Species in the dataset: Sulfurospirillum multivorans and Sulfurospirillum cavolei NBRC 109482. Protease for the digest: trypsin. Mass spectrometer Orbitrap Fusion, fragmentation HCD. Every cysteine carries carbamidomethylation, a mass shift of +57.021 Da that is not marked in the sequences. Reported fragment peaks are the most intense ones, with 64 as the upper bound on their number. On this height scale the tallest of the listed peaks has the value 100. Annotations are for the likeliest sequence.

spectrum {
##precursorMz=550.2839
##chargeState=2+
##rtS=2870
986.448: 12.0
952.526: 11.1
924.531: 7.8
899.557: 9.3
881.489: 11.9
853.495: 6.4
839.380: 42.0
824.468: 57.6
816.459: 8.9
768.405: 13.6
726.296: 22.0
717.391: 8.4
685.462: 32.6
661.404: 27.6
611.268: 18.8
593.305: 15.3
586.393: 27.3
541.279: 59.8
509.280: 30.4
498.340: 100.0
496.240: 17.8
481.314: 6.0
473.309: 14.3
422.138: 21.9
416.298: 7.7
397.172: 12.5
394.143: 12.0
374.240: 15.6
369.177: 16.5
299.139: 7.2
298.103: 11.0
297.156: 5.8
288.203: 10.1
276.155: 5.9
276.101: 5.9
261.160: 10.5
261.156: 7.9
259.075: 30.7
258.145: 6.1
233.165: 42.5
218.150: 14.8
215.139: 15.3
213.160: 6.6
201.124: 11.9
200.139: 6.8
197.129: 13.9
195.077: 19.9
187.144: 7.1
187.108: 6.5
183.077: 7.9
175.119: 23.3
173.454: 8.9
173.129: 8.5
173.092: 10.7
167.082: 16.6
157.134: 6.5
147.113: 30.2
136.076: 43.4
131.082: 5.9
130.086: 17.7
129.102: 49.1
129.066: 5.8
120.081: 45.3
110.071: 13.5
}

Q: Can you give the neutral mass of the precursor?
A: The calculation (m/z − 1.00728) × 2 returns 1098.553 Da.

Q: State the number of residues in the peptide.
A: Its length is 8 residues.

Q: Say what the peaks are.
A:
175.12,y1+
288.20,y2+
498.34,y4+
661.40,y5+
824.47,y6+
276.10,b2+
481.31,y4-NH3+
259.08,b2-NH3+
422.14,b3-NH3+
541.28,p-H2O++
136.08,imm Y

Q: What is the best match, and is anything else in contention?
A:
  QM(ox)YYPLLR, near certain, 99%

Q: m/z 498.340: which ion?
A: The signal at m/z 498.340 is annotated y4+: the last 4 residues (PLLR), charge 1+.